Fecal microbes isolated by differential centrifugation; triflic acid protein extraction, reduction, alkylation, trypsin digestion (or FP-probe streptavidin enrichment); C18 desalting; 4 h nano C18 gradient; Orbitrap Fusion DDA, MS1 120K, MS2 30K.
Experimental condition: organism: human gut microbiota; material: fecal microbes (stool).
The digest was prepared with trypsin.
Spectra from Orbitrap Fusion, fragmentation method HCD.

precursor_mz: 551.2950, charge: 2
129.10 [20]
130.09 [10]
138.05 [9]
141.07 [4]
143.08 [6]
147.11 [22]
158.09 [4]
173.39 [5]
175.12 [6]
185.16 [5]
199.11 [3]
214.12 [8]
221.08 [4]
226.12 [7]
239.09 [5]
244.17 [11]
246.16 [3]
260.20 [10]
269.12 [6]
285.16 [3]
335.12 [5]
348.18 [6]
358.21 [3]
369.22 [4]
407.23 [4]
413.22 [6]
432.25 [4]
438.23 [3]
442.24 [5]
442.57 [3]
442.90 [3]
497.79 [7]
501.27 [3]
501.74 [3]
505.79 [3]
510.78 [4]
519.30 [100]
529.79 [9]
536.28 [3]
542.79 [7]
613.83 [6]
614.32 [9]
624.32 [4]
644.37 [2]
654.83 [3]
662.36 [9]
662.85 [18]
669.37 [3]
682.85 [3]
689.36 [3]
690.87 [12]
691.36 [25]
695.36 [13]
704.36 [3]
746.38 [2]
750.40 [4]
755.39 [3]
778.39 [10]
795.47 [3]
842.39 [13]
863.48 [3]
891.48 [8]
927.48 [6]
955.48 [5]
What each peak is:
| m/z | ion |
|---|---|
| 147.11 | y1 |
| 260.20 | y2 |
| 407.23 | y3 |
| 689.36 | y6 |
| 143.08 | b1 |
| 413.22 | b3 |
| 624.32 | b5 |
| 695.36 | b6 |
| 348.18 | b6(2+) |
| 842.39 | b7 |
| 955.48 | b8 |
| 129.10 | y1-18 |
| 130.09 | y1-17 |
| 778.39 | b7-64 |
| 891.48 | b8-64 |
| 927.48 | a8 |
| 519.30 | prec-64(2+) |
| 542.79 | prec-17(2+) |
Peptide call: [Carbamyl]-VNRPNAM[Oxidation]IK
Match confidence: 65%
Neutral mass: 1100.575 Da